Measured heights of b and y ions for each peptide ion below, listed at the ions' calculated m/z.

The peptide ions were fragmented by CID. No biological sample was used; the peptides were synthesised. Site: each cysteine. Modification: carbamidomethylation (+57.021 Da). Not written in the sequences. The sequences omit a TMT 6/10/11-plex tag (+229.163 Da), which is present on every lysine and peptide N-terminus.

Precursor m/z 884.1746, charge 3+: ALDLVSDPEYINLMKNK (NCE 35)
301.207 3 b1+
376.276 4 y1+
414.291 3 b2+
489.812 2 y4++
490.319 4 y2+
529.318 19 b3+
546.354 2 y5++
603.376 4 y6++
642.402 6 b4+
659.918 3 y7++
741.471 15 b5+
805.971 2 y9++
828.503 3 b6+
847.577 6 y3+
854.497 100 y10++
912.010 3 y11++
943.530 42 b7+
955.526 5 y12++
978.617 5 y4+
1005.061 6 y13++
1061.603 23 y14++
1081.103 6 b15++
1091.701 3 y5+
1119.116 8 y15++
1138.124 2 b16++
1169.625 5 b9+
1175.658 6 y16++
1205.744 5 y6+
1318.828 2 y7+
1332.688 3 b10+
1445.773 1 b11+
1610.934 2 y9+

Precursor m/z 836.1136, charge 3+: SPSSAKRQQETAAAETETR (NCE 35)
276.167 22 y2+
317.202 9 b1+
501.287 2 b3+
506.257 17 y4+
508.811 2 b6++
586.861 8 b7++
588.319 2 b4+
635.299 2 y5+
650.891 6 b8++
659.356 2 b5+
667.813 9 y12++
706.337 7 y6+
714.920 8 b9++
745.863 4 y13++
779.441 28 b10++
848.411 5 y8+
865.484 11 b12++
901.002 18 b13++
924.492 2 y14++
936.521 12 b14++
949.458 18 y9+
960.011 3 y15++
1001.042 58 b15++
1003.527 3 y16++
1016.614 5 b6+
1047.043 3 y17++
1051.566 14 b16++
1078.501 6 y10+
1095.569 67 y18++
1116.087 100 b17++
1166.611 22 b18++
1206.560 2 y11+
1334.618 3 y12+

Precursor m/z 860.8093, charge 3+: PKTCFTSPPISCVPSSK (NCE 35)
324.200 1 y4++
376.276 5 y1+
393.268 1 b3++
463.308 4 y2+
473.283 5 b4++
546.817 6 b5++
550.340 4 y3+
597.341 8 b6++
602.334 3 y9++
640.857 33 b7++
647.393 100 y4+
650.860 46 y10++
684.481 1 b2+
689.384 6 b8++
694.376 3 y11++
737.910 4 b9++
744.900 2 y12++
746.461 11 y5+
785.529 4 b3+
794.452 35 b10++
818.434 3 y13++
837.968 25 b11++
906.492 10 y6+
917.983 18 b12++
945.559 2 b4+
967.518 61 b13++
993.524 19 y7+
1016.044 2 b14++
1059.560 1 b15++
1092.628 2 b5+
1103.076 1 b16++
1106.608 2 y8+
1193.675 6 b6+
1203.661 12 y9+
1280.707 30 b7+
1300.713 10 y10+
1387.745 2 y11+
1587.897 1 b10+

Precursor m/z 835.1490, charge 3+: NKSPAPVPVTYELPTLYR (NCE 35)
344.213 6 b1+
394.755 9 b3++
443.282 2 b4++
446.250 2 y7++
478.800 10 b5++
527.782 21 y8++
576.861 100 b7++
578.306 10 y9++
625.387 5 b8++
627.840 3 y10++
649.367 19 y5+
674.921 17 b9++
676.366 13 y11++
701.471 4 b2+
725.445 10 b10++
725.901 11 y12++
762.451 14 y6+
774.427 5 y13++
788.503 5 b3+
806.977 21 b11++
809.946 9 y14++
858.472 6 y15++
871.498 31 b12++
885.556 2 b4+
891.493 12 y7+
901.988 3 y16++
928.040 8 b13++
956.593 16 b5+
976.567 1 b14++
1027.090 1 b15++
1054.557 12 y8+
1080.617 2 y17++
1083.632 5 b16++
1152.714 19 b7+
1155.604 15 y9+
1165.164 6 b17++
1254.673 4 y10+
1348.835 3 b9+
1351.726 46 y11+
1450.794 3 y12+
1547.847 5 y13+
1618.884 1 y14+
1715.937 1 y15+

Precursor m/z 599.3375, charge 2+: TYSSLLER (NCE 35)
175.119 25 y1+
304.162 6 y2+
331.218 21 b1+
417.246 5 y3+
494.281 14 b2+
530.330 6 y4+
581.313 18 b3+
617.362 10 y5+
668.345 36 b4+
704.394 24 y6+
781.429 98 b5+
867.457 50 y7+
894.513 77 b6+
1023.556 100 b7+

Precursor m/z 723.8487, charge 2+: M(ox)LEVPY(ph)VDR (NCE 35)
290.146 6 y2+
377.206 23 b1+
389.214 5 y3+
490.290 17 b2+
619.332 100 b3+
632.244 7 y4+
718.401 19 b4+
729.297 31 y5+
815.453 1 b5+
828.365 87 y6+
957.408 7 y7+
1058.483 3 b6+
1070.492 33 y8+
1157.552 7 b7+
1272.578 56 b8+

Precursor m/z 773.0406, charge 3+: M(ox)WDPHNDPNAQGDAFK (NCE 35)
376.276 3 y1+
377.206 1 b1+
523.344 3 y2+
540.288 1 y8++
678.312 49 b3+
703.349 1 y11++
709.408 2 y4+
766.430 2 y5+
804.857 1 b12++
820.405 100 y13++
862.370 3 b13++
877.918 1 y14++
894.488 3 y6+
897.889 1 b14++
912.424 1 b5+
965.525 2 y7+
971.423 2 b15++
1141.493 3 b7+
1176.621 9 y9+
1291.648 1 y10+
1405.691 1 y11+

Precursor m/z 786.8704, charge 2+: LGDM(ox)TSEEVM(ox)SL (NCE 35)
343.254 7 b1+
366.169 29 y3+
465.238 14 y4+
515.303 5 b3+
594.280 17 y5+
662.338 12 b4+
723.323 17 y6+
763.386 17 b5+
810.355 5 y7+
850.418 17 b6+
911.403 5 y8+
979.460 36 b7+
1108.503 50 b8+
1207.571 100 b9+
1230.486 5 y11+
1354.607 14 b10+

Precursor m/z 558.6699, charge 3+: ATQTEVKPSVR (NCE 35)
175.119 8 y1+
274.187 2 y2+
301.207 7 b1+
402.255 4 b2+
408.269 5 y5++
458.272 80 y4+
522.324 4 y7++
530.314 7 b3+
572.848 7 y8++
608.869 100 b7++
631.361 5 b4+
636.877 5 y9++
657.395 2 b8++
687.401 26 y10++
700.911 23 b9++
750.445 29 b10++
760.404 91 b5+
815.530 4 y5+
859.472 5 b6+
914.598 3 y6+
1043.641 2 y7+
1144.689 2 y8+

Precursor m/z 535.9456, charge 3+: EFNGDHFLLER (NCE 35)
175.119 14 y1+
304.162 6 y2+
339.203 2 y5++
359.213 6 b1+
407.732 67 y6++
417.246 28 y3+
465.246 100 y7++
493.756 11 y8++
506.281 5 b2+
538.754 8 b7++
550.778 1 y9++
595.296 37 b8++
620.324 7 b3+
624.312 6 y10++
651.838 12 b9++
677.346 93 b4+
716.359 27 b10++
792.373 73 b5+
814.457 7 y6+
929.431 5 b6+

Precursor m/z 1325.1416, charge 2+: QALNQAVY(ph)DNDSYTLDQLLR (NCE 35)
401.287 5 y3+
429.266 9 b2+
529.346 46 y4+
542.350 12 b3+
612.317 2 y10++
644.373 14 y5+
656.393 19 b4+
669.338 3 y11++
757.457 14 y6+
784.451 30 b5+
848.367 3 y13++
855.489 44 b6+
858.504 15 y7+
933.419 2 y15++
954.557 34 b7+
997.449 3 y16++
1021.568 14 y8+
1054.470 6 y17++
1108.600 100 y9+
1111.012 4 y18++
1146.531 5 y19++
1197.587 15 b8+
1223.627 17 y10+
1312.614 20 b9+
1337.670 51 y11+
1426.656 12 b10+
1452.697 17 y12+
1541.683 58 b11+
1628.715 6 b12+
1695.726 21 y13+
1791.779 4 b13+
1794.795 15 y14+
1865.832 19 y15+
1892.827 3 b14+

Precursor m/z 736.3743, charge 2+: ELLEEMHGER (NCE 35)
304.162 4 y2+
315.145 1 y5++
359.213 47 b1+
361.183 11 y3+
379.666 1 y6++
444.187 12 y7++
472.297 60 b2+
498.242 18 y4+
500.729 2 y8++
556.286 25 b7++
557.271 11 y9++
584.797 24 b8++
585.381 51 b3+
629.282 100 y5+
649.318 45 b9++
714.424 81 b4+
758.325 55 y6+
843.466 98 b5+
887.368 43 y7+
974.507 57 b6+
1000.452 43 y8+
1111.566 17 b7+
1113.536 53 y9+
1168.587 5 b8+
1297.630 39 b9+